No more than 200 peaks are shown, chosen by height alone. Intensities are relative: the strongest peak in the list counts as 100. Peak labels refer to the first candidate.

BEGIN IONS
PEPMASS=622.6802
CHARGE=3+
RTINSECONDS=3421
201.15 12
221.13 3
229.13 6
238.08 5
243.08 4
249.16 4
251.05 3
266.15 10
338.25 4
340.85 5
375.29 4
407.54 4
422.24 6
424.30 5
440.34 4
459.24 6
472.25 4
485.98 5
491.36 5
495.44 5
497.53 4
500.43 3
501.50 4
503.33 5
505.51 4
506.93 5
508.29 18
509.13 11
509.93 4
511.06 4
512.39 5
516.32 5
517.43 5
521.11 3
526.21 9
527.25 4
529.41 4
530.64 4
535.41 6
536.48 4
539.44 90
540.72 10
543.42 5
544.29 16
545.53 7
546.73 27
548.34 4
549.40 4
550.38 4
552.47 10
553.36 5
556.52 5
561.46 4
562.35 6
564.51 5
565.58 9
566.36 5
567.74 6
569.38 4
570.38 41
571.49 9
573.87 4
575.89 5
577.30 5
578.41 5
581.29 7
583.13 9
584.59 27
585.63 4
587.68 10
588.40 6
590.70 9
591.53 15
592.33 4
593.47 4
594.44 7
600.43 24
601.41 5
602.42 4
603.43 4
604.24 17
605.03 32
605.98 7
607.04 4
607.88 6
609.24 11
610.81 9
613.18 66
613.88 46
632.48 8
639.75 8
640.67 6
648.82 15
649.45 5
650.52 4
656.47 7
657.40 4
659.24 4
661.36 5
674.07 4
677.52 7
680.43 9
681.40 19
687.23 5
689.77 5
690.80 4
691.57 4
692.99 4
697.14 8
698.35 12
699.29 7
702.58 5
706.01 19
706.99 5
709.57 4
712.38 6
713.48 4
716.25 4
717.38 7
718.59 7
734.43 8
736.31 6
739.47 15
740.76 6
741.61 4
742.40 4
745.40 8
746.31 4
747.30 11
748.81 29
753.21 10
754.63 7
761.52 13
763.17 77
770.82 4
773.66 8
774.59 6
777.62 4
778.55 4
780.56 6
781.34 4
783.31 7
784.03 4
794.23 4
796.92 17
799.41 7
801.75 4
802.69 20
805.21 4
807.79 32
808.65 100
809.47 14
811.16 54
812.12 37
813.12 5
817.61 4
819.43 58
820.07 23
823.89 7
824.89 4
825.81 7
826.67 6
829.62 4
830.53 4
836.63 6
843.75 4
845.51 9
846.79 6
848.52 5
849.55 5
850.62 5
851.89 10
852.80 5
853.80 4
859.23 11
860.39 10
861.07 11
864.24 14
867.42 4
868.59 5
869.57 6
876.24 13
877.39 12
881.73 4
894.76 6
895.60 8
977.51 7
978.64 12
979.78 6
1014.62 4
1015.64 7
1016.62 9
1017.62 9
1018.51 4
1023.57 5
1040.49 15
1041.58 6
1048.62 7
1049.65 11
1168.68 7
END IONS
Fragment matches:
201.15 a2
552.47 y9++
570.38 y5
571.49 y5 M+1
584.59 y14+++ or b9++
609.24 y10++
648.82 b10++
680.43 y6-H2O
681.40 y6-NH3
698.35 y6
699.29 y6 M+1
706.01 y11++
745.40 b6-H2O
746.31 b6-H2O M+1
761.52 b12++
763.17 y12++
811.16 b13++
819.43 y13++
876.24 y14++
1040.49 b8
1041.58 b8 M+1
1168.68 b9
Rank 1: DIINH(cam)LNYKQPQVVK
P(correct): 65%
Not ruled out: anything else, probability 35%

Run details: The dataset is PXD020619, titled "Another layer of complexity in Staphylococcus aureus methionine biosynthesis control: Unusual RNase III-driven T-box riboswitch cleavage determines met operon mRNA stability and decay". organism=Staphylococcus aureus subsp. aureus str. Newman. Digestion: trypsin. Dissociation method: CID. MS2 resolution: low (0.5 m/z tolerance).